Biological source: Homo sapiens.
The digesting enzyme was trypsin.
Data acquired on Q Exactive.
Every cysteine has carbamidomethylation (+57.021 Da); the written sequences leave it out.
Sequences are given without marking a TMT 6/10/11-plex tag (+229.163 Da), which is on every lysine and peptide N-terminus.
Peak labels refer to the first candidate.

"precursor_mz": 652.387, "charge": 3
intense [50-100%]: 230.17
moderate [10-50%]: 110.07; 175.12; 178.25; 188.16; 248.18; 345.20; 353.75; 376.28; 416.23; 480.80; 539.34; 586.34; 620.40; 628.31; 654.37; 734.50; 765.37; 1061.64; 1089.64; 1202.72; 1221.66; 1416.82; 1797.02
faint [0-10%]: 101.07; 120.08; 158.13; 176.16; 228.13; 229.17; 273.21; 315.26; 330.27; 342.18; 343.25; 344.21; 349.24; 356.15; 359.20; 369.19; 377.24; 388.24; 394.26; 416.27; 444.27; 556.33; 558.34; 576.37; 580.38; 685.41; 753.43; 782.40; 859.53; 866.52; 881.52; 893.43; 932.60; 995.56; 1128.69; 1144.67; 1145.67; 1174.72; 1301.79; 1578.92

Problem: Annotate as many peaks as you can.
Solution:
  230.17 tag ion
  1089.64 b5
  539.34 y2
  376.28 y1
  1416.82 b8
  654.37 y3
  734.50 b2
  1202.72 b6
  1061.64 a5
  1221.66 y8
  480.80 b4^2+
  377.24 b1
  1174.72 a6
  753.43 y4
  349.24 a1
  866.52 y5
  1301.79 b7
  995.56 y6
  120.08 imm. F
  356.15 internal PEE
  1578.92 y9

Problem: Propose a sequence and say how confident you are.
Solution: FKPEELVDYK
Est. probability: 0.99

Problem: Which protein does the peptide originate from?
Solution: Putative nucleoside diphosphate kinase (NME2P1, O60361), residues 119 to 128 (other genes whose proteins hold it: 1).

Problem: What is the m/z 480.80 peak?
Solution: m/z 480.80: b4^2+, the first 4 residues (FKPE), charge 2+.